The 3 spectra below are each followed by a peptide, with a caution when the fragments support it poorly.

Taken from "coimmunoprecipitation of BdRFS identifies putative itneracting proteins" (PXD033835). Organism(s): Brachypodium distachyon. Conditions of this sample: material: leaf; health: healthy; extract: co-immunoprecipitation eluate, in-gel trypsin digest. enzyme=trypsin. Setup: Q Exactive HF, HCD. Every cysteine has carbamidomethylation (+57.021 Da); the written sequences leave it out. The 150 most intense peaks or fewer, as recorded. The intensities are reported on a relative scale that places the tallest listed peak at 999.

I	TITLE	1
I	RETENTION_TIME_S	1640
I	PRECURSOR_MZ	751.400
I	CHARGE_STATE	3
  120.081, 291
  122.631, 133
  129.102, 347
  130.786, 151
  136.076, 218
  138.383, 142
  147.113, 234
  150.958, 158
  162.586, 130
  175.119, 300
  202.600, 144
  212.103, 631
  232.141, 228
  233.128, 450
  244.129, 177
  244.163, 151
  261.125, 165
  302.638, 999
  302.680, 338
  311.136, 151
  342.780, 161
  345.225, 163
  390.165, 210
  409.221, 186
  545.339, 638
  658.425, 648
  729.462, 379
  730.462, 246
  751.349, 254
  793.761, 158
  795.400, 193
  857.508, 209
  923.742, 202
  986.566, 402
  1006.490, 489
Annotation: 175.119 y1 +R; 232.141 y2 +G; 345.225 y3 +I; 545.339 y5 +SI; 658.425 y6 +I; 729.462 y7 +A; 986.566 y9 +EQ; 409.221 b4; 795.400 b8; 1006.490 b10 +PN; 212.103 int. PN; 233.128 int. PY-CO; 261.125 int. PY; 390.165 int. PYE; 136.076 imm(Y); 730.462 y7 isotope
Rank 1: SLHAIN(+0.98)GTPNPYEQAISIIGR
How sure: highly likely, 90%
Calculated monoisotopic mass: 2251.1597 Da

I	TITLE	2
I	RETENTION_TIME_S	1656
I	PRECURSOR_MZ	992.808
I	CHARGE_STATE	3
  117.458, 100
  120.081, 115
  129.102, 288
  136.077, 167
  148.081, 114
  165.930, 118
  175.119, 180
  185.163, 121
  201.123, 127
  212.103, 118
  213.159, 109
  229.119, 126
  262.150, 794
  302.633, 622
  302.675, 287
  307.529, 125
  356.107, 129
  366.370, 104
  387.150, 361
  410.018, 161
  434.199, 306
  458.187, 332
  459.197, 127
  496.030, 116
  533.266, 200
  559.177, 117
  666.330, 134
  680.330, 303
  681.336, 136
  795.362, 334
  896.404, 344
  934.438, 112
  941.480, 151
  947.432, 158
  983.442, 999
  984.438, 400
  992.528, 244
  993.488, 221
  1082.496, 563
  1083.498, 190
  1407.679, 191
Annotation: 175.119 y1 +R; 262.150 y2 +S; 434.199 y4 +GD; 533.266 y5 +V; 680.330 y6 +F; 795.362 y7 +D; 896.404 y8 +T; 983.442 y9 +S; 1082.496 y10 +V; 1407.679 b14; 947.432 b18++; 212.103 b3-H2O; 185.163 int. LV-CO; 201.123 int. VE-CO; 213.159 int. LV; 229.119 int. VE; 120.081 imm(F); 136.077 imm(Y); 681.336 y6 isotope; 984.438 y9 isotope; 1083.498 y10 isotope
Rank 1: AASEGNLKGIM(+15.99)GYVEEDLVSTDFVGDSR picked at isotope +1
How sure: highly likely, 90%
Calculated monoisotopic mass: 2974.3866 Da

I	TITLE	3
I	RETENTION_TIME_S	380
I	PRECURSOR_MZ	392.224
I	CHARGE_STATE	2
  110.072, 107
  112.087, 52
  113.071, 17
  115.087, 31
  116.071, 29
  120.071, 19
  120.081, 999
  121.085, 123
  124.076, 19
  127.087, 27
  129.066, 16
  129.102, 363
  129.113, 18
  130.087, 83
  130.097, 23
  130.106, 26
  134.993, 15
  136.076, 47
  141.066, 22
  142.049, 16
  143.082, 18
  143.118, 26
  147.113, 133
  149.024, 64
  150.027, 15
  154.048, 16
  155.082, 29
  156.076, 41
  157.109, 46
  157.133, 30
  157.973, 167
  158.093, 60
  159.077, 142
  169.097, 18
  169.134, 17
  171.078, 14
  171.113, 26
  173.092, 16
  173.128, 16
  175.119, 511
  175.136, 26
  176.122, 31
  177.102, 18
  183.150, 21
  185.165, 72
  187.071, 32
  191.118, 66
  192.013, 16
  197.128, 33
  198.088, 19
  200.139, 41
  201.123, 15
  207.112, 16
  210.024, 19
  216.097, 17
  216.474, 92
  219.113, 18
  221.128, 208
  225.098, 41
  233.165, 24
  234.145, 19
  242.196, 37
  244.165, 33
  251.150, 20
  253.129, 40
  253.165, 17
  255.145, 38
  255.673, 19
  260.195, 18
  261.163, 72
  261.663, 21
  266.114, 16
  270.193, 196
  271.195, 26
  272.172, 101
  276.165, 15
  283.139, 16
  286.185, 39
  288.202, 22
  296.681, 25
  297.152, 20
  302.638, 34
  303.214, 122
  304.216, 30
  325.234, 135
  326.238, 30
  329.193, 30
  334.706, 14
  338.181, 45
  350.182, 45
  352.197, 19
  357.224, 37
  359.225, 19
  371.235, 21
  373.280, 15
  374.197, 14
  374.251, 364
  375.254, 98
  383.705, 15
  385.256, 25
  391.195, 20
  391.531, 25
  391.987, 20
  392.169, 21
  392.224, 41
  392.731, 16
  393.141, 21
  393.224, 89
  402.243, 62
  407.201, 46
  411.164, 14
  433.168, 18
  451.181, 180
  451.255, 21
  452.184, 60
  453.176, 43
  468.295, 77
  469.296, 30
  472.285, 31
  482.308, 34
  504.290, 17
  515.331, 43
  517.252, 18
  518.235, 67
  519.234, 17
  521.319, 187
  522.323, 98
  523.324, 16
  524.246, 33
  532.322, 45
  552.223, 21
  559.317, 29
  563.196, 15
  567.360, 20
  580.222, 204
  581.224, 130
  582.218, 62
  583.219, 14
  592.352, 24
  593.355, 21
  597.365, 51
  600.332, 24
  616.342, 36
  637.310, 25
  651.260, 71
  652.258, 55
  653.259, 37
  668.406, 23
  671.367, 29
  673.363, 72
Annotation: 147.113 y1 +K; 260.195 y2 +L; 373.280 y3 +L; 255.673 y4++ +H; 597.365 y5 +S; 668.406 y6 +A; 334.706 y6++; 187.071 b2 +N(+0.98)A; 411.164 b4 +SH; 524.246 b5 +L; 129.102 y1-H2O; 130.087 y1-NH3; 159.077 a2; 383.705 prec-NH3++; 110.072 imm(H)
Rank 1: N(+0.98)ASHLLK
How sure: about even, 45%